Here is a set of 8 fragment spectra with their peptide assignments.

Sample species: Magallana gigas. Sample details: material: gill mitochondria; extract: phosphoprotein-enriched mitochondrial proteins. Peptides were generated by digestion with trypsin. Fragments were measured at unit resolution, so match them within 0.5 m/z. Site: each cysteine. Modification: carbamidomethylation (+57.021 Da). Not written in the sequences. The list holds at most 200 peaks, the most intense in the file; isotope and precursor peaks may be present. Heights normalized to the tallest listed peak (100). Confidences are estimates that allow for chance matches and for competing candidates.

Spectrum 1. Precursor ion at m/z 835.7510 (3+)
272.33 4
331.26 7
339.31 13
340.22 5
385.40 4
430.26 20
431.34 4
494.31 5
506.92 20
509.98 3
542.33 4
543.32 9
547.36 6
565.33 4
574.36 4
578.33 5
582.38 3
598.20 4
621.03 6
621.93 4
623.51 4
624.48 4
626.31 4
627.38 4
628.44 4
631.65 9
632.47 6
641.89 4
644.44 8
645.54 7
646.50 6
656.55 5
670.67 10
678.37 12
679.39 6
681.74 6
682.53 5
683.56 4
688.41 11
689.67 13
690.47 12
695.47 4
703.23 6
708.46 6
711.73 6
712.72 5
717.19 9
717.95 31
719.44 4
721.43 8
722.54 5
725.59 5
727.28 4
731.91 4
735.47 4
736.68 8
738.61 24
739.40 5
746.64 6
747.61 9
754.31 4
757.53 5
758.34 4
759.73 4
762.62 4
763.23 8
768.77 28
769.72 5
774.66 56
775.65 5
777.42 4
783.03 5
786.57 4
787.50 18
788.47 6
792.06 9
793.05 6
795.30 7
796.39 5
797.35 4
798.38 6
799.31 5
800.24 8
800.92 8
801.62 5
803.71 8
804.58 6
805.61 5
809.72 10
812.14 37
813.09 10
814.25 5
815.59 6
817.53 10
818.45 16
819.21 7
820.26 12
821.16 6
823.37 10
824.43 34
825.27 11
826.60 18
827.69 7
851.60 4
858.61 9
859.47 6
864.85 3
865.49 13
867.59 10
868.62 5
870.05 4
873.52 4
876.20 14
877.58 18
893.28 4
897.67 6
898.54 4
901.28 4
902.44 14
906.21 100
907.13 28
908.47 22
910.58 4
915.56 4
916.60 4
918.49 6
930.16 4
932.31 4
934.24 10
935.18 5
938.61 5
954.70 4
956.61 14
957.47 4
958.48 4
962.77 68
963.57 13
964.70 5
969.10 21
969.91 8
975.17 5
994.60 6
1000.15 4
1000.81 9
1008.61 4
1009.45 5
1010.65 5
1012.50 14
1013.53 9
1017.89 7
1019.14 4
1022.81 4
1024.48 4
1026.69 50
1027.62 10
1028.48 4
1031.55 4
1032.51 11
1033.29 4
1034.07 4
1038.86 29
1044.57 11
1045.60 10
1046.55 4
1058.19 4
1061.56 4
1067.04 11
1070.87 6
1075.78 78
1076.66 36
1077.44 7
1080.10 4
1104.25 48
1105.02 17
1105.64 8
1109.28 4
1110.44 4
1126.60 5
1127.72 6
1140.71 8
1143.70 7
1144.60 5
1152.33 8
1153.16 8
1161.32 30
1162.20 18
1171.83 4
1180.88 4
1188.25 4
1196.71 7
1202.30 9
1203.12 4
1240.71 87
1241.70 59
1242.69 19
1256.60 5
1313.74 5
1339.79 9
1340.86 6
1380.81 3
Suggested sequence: IANGPELGDFIHDNPQVNAENIK
Reliability: confident, 99%
Fragment annotation: y_5 574.36 | y_6 688.41 | y_7 787.50 | y_8 915.56 | y_9 1012.50 | y_9++ 506.92 | y_10 1126.60 | y_14++ 820.26 | y_15++ 877.58 | y_16++ 906.21 | y_17++ 962.77 | y_18++ 1026.69 | y_19++ 1075.78 | y_20++ 1104.25 | y_21++ 1161.32 | y_21+++ 774.66 | b_6 582.38 | b_9 867.59 | b_14++ 747.61 | b_7-NH3 678.37 | b_7-NH3 13C 679.39 | y_7 13C 788.47 | b_9 13C 868.62 | y_9 13C 1013.53

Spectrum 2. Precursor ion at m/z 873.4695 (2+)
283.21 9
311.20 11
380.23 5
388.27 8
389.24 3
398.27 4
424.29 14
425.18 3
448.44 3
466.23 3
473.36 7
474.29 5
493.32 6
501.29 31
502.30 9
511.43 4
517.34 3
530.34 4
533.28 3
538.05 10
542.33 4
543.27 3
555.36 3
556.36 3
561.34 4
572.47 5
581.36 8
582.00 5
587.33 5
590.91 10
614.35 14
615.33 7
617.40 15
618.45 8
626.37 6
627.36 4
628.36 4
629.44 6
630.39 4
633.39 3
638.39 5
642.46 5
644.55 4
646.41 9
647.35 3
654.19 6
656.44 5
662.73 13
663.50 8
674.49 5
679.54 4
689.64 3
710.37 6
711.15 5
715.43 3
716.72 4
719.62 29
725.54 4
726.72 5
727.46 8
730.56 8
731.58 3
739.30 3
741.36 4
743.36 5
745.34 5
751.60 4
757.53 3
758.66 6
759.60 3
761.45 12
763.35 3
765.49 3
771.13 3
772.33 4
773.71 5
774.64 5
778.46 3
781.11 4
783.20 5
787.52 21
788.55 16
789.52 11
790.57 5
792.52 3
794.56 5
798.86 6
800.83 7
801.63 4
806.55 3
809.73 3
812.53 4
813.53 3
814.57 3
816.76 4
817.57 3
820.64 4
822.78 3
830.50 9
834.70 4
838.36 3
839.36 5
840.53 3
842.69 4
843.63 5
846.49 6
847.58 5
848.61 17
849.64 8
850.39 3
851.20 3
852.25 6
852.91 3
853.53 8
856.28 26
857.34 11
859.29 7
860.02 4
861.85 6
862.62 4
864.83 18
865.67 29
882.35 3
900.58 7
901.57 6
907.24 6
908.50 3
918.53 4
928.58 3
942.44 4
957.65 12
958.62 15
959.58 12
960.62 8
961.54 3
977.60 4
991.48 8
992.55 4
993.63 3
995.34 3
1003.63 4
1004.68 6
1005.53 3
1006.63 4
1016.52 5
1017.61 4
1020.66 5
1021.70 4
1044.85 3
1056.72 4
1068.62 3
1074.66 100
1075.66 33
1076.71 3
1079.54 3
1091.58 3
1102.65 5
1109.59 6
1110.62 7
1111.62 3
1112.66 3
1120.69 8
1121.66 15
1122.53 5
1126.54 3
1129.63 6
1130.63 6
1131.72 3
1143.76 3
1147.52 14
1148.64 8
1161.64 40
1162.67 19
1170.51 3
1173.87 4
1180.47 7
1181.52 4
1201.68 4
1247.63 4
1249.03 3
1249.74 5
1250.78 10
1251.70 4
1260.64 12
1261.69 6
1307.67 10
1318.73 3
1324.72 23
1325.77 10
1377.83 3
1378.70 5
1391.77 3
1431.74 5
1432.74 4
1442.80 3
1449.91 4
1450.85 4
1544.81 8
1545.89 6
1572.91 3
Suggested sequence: SPIAQEYGLGISLLER
Reliability: fairly confident, 90%
Fragment annotation: y_4 530.34 | y_5 617.40 | y_6 730.56 | y_7 787.52 | y_8 900.58 | y_9 957.65 | y_10 1120.69 | y_11 1249.74 | y_12 1377.83 | b_6 626.37 | b_8 846.49 | b_10 1016.52 | b_11 1129.63 | b_14 1442.80 | y_14-NH3 1544.81 | b_11-NH3 1112.66 | a_7 761.45 | precursor-H2O++ 864.83 | y_5 13C 618.45 | y_6 13C 731.58 | y_14-NH3 13C 1545.89

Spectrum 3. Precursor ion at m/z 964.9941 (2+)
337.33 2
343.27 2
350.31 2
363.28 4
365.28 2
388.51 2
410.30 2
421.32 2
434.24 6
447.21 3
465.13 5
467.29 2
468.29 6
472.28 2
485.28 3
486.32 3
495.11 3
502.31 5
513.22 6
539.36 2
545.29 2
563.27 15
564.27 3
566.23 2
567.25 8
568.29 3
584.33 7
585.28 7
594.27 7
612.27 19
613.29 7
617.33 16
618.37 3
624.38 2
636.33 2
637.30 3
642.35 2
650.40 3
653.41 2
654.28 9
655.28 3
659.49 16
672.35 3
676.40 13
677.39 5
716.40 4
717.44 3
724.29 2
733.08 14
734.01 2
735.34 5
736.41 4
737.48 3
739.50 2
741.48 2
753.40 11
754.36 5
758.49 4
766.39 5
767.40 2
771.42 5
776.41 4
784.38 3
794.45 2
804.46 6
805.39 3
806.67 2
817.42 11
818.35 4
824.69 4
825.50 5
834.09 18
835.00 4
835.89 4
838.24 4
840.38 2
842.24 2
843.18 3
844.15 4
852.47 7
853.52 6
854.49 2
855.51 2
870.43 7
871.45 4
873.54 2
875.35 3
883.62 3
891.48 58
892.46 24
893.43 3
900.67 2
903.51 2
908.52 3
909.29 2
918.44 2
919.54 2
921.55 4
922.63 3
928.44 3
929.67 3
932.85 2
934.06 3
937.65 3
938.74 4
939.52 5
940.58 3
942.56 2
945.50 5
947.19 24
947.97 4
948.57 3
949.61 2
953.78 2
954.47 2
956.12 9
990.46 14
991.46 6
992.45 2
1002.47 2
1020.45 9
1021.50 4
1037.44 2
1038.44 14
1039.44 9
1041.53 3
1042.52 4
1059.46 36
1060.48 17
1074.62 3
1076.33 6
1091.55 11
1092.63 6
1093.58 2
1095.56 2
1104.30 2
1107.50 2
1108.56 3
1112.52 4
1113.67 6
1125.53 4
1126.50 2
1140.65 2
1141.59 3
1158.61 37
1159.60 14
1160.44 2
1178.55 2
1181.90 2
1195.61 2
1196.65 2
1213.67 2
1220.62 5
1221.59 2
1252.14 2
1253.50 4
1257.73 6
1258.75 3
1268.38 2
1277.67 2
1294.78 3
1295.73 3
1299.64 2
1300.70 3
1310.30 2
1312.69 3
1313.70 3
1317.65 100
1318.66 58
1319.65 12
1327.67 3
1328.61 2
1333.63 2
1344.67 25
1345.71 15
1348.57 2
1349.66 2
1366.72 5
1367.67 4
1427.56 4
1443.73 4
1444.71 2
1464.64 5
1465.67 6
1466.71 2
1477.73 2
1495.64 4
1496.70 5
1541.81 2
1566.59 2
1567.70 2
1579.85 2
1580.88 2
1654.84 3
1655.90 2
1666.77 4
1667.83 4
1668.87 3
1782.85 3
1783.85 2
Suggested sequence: EINEVSVVNQTVDNLQK
Reliability: fairly confident, 90%
Fragment annotation: y_4 502.31 | y_5 617.33 | y_6 716.40 | y_7 817.42 | y_8 945.50 | y_9 1059.46 | y_10 1158.61 | y_11 1257.73 | y_12 1344.67 | y_13 1443.73 | b_5 585.28 | b_6 672.35 | b_7 771.42 | b_8 870.43 | b_10 1112.52 | b_12 1312.69 | b_15 1654.84 | b_16 1782.85 | y_4-NH3 485.28 | y_8-NH3 928.44 | y_9-H2O 1041.53 | y_9-NH3 1042.52 | y_10-NH3 1141.59 | y_12-NH3 1327.67 | y_16-H2O++ 891.48 | b_4-H2O 468.29 | b_5-H2O 567.25 | b_6-H2O 654.28 | b_7-H2O 753.40 | b_8-H2O 852.47 | b_11-H2O 1195.61 | b_11-NH3 1196.65 | precursor-H2O++ 956.12 | y_5 13C 618.37 | y_6 13C 717.44 | y_7 13C 818.35 | b_8 13C 871.45 | y_9 13C 1060.48 | y_10 13C 1159.60 | y_11 13C 1258.75 | b_12 13C 1313.70 | y_12-NH3 13C 1328.61 | y_12 13C 1345.71 | y_13 13C 1444.71 | b_15 13C 1655.90 | b_16 13C 1783.85

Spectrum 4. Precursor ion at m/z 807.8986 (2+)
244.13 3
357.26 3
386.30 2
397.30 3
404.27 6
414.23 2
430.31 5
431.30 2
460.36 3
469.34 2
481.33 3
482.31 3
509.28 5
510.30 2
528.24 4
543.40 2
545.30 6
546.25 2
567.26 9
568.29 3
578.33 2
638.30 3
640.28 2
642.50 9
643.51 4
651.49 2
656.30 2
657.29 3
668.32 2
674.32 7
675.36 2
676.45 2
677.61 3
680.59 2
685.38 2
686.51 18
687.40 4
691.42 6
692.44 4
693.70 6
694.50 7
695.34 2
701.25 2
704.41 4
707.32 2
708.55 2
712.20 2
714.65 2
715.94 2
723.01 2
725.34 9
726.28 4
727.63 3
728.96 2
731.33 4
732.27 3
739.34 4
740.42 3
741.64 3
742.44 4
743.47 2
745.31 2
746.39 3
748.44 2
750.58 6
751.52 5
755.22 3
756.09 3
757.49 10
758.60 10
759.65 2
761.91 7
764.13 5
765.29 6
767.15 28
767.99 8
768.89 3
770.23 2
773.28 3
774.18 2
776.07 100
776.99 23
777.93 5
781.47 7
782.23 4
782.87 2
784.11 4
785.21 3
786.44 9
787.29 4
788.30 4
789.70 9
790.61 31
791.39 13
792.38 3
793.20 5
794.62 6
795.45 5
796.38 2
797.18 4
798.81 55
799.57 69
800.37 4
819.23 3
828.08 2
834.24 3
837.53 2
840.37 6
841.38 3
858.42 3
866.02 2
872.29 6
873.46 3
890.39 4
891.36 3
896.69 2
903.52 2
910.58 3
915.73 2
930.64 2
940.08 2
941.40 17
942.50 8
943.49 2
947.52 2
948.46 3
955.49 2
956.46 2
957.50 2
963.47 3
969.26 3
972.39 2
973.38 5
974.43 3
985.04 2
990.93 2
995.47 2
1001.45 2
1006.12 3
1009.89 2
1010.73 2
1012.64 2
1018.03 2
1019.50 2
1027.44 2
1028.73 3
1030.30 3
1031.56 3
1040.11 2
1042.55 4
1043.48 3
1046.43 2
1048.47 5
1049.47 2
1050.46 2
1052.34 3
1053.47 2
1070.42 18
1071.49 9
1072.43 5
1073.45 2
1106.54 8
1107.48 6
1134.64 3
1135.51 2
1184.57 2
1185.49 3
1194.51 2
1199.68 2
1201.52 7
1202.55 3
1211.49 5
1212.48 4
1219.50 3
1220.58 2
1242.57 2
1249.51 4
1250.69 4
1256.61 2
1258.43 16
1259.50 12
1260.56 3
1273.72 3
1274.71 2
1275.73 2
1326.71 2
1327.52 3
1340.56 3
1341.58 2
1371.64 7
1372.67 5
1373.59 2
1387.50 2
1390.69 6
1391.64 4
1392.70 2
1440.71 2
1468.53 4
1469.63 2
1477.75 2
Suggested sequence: HSGNLSM(+15.99)DDVIAIAR
Reliability: confident, 98%
Fragment annotation: y_4 430.31 | y_5 543.40 | y_6 642.50 | y_7 757.49 | y_9 1019.50 | y_10 1106.54 | y_13 1390.69 | b_5 509.28 | b_8 858.42 | b_9 973.38 | b_11 1185.49 | b_12 1256.61 | b_7-H2O 725.34 | b_8-H2O 840.37 | precursor-H2O++ 798.81 | b_5 13C 510.30 | y_6 13C 643.51 | b_9 13C 974.43 | y_10 13C 1107.48 | y_13 13C 1391.64

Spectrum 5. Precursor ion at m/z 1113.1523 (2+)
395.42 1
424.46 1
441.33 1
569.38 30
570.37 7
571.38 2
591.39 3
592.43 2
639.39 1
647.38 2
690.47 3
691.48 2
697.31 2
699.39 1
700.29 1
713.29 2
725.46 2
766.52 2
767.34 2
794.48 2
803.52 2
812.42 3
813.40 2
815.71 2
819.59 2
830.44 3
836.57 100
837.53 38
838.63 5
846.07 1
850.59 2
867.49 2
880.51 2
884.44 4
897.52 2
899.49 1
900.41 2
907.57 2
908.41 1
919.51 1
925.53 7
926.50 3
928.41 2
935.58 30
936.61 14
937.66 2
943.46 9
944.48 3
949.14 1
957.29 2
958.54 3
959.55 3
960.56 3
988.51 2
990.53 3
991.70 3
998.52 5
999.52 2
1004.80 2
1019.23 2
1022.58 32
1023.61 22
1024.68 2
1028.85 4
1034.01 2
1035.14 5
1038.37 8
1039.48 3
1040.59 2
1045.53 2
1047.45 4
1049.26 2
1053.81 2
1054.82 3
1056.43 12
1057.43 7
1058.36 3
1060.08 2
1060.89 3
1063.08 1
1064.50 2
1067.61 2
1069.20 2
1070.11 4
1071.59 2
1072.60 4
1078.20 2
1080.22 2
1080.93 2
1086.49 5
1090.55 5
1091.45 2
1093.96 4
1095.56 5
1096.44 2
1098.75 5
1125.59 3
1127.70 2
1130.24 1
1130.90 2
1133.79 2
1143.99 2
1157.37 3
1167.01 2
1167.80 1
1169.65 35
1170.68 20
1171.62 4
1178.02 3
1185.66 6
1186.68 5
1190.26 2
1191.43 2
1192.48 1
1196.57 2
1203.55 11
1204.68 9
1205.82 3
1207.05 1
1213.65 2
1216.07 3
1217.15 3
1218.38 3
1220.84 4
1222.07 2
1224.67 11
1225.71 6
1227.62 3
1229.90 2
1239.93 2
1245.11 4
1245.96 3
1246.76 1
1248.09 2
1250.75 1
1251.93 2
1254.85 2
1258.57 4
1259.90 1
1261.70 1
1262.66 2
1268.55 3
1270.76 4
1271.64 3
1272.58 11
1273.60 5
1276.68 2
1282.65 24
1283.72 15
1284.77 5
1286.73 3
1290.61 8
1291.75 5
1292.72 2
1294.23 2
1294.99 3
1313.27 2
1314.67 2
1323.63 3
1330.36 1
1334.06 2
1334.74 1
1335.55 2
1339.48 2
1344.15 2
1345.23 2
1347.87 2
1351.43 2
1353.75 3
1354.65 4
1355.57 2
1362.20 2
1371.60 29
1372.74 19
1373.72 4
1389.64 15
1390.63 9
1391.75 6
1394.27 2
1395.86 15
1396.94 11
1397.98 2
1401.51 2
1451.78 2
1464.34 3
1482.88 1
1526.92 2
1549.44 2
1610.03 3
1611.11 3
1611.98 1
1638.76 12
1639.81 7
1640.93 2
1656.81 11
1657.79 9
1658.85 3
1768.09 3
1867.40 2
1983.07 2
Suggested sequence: MIGVGSADVLLFSVPGIPLIVK
Reliability: fairly confident, 90%
Fragment annotation: y_5 569.38 | y_8 836.57 | y_9 935.58 | y_10 1022.58 | y_11 1169.65 | y_12 1282.65 | y_13 1395.86 | y_17++ 884.44 | b_9 830.44 | b_10 943.46 | b_11 1056.43 | b_12 1203.55 | b_13 1290.61 | b_14 1389.64 | b_17 1656.81 | b_8-H2O 713.29 | b_12-H2O 1185.66 | b_13-H2O 1272.58 | b_14-H2O 1371.60 | b_17-H2O 1638.76 | y_5 13C 570.37 | y_8 13C 837.53 | y_9 13C 936.61 | b_10 13C 944.48 | y_10 13C 1023.61 | b_11 13C 1057.43 | y_11 13C 1170.68 | b_12-H2O 13C 1186.68 | b_12 13C 1204.68 | b_13-H2O 13C 1273.60 | y_12 13C 1283.72 | b_13 13C 1291.75 | b_14-H2O 13C 1372.74 | b_14 13C 1390.63 | y_13 13C 1396.94 | b_17-H2O 13C 1639.81 | b_17 13C 1657.79

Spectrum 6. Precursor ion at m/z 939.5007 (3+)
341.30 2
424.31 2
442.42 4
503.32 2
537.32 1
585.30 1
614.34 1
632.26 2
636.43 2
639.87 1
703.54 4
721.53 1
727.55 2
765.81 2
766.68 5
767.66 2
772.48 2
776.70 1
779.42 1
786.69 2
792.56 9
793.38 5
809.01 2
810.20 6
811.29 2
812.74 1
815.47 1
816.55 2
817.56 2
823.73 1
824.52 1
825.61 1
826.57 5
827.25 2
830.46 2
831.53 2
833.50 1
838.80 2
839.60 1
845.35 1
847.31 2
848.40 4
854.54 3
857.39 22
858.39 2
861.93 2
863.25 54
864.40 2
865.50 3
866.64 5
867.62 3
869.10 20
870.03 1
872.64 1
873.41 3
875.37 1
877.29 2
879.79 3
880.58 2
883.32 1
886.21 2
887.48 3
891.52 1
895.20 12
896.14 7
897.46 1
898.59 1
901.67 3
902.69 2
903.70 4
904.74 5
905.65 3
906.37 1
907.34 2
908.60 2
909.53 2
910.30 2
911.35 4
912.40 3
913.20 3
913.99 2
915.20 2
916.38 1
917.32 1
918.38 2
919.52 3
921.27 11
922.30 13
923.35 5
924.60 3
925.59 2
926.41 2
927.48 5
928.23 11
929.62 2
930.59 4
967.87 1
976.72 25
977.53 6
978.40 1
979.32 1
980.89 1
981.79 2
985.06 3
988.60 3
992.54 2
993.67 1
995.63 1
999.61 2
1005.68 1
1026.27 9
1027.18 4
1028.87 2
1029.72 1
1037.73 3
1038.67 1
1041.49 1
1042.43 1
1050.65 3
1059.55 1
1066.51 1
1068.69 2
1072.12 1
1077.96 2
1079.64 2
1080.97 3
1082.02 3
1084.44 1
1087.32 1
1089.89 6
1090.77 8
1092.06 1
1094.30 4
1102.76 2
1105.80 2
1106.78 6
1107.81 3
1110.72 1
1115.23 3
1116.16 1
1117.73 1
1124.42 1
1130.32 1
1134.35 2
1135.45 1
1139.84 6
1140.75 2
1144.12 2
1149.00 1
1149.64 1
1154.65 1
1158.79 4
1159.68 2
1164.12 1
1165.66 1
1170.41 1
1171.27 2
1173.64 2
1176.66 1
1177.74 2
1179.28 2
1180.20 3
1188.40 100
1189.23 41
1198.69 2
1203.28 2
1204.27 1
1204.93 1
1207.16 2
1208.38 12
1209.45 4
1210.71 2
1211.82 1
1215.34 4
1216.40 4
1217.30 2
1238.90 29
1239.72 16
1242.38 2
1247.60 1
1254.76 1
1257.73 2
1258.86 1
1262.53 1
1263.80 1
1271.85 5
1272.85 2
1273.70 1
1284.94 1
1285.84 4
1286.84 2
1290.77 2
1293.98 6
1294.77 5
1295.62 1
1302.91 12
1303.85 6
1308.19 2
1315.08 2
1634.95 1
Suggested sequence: LVQTPVQVYGLSGSYASALYSAASKQK
Reliability: fairly confident, 90%
Fragment annotation: y_17++ 866.64 | y_18++ 895.20 | y_19++ 976.72 | y_20++ 1026.27 | y_23++ 1188.40 | y_23+++ 792.56 | y_24++ 1238.90 | y_25++ 1302.91 | y_25+++ 869.10 | b_3 341.30 | b_12 1285.84 | b_25++ 1271.85 | y_17-H2O++ 857.39 | b_4-H2O 424.31 | y_25-H2O+++ or y_25-NH3+++ 863.25 | b_12 13C 1286.84

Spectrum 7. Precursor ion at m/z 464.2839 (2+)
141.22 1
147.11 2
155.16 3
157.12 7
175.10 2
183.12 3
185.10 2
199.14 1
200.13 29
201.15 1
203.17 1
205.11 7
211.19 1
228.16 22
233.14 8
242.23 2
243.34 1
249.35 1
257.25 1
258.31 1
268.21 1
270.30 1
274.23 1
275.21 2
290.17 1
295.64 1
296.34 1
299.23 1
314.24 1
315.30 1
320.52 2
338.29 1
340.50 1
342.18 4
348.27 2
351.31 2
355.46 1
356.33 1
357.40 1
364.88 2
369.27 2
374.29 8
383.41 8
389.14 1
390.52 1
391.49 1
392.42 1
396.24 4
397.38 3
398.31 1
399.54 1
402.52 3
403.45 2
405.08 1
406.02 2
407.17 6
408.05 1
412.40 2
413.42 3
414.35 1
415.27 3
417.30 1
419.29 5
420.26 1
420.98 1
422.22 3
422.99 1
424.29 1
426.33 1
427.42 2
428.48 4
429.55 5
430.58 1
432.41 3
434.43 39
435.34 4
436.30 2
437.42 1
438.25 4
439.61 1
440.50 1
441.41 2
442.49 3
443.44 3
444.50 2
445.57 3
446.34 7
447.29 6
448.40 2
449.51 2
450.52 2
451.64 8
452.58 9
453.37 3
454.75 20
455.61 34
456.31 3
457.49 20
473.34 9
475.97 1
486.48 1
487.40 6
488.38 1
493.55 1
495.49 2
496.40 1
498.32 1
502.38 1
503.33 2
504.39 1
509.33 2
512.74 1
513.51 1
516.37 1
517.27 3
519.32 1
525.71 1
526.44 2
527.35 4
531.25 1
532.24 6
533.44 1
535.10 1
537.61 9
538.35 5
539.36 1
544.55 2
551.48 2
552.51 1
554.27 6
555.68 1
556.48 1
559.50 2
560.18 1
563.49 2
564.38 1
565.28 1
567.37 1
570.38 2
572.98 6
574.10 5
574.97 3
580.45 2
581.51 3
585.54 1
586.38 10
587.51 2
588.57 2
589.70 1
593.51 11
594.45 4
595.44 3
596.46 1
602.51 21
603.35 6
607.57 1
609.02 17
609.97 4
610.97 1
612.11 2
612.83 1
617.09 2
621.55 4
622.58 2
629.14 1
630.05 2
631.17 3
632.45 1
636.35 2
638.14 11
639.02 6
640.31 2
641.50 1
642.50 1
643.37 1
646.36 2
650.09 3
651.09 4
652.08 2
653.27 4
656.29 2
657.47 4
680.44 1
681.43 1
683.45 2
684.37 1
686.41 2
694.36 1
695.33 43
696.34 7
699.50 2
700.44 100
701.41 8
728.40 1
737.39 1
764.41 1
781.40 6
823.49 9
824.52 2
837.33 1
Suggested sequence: NINLVVQK
Reliability: confident, 99%
Fragment annotation: y_1 147.11 | y_2 275.21 | y_3 374.29 | y_4 473.34 | y_5 586.38 | y_6 700.44 | b_2 228.16 | b_3 342.18 | b_5 554.27 | b_7 781.40 | b_4-NH3 438.25 | a_2 200.13 | precursor-H2O++ 455.61 | y_5 13C 587.51 | y_6 13C 701.41

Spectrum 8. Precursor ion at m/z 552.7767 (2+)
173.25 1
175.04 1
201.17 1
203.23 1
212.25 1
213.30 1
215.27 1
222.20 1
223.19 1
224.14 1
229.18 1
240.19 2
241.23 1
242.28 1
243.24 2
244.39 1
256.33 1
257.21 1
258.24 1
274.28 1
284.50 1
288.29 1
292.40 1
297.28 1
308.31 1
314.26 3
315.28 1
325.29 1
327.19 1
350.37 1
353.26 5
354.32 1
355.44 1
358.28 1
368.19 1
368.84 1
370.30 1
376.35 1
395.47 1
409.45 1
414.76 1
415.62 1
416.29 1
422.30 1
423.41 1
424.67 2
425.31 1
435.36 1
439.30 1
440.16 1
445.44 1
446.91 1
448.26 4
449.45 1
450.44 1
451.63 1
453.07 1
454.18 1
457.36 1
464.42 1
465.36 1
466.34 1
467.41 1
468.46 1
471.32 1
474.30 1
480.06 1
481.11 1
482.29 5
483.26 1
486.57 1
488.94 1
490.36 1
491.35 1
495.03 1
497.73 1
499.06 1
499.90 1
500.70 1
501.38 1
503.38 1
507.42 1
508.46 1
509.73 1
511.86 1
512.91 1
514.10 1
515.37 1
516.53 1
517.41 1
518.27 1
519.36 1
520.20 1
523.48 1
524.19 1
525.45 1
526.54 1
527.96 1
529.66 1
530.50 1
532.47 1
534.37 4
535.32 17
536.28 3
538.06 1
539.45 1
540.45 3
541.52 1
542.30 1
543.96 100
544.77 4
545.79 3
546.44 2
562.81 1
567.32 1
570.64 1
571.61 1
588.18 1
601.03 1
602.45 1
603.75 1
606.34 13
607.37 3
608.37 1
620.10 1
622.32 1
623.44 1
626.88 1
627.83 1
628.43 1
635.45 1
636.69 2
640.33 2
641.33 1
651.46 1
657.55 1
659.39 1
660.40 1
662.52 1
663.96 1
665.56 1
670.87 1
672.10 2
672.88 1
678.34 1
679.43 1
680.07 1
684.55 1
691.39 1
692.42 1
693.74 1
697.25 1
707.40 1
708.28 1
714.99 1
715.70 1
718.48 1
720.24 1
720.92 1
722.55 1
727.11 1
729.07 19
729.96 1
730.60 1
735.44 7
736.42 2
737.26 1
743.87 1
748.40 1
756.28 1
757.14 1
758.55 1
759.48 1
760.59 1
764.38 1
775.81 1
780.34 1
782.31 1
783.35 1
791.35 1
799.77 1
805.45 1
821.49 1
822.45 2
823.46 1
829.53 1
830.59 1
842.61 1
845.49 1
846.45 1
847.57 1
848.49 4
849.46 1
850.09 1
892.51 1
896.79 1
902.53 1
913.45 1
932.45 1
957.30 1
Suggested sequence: QQLEASCLR
Reliability: confident, 99%
Fragment annotation: y_3 448.26 | y_4 535.32 | y_5 606.34 | y_6 735.44 | y_7 848.49 | y_7++ 424.67 | b_3-NH3 353.26 | b_4-NH3 482.29 | precursor-H2O++ 543.96 | b_3-NH3 13C 354.32 | y_3 13C 449.45 | b_4-NH3 13C 483.26 | y_4 13C 536.28 | y_5 13C 607.37 | y_6 13C 736.42 | y_7 13C 849.46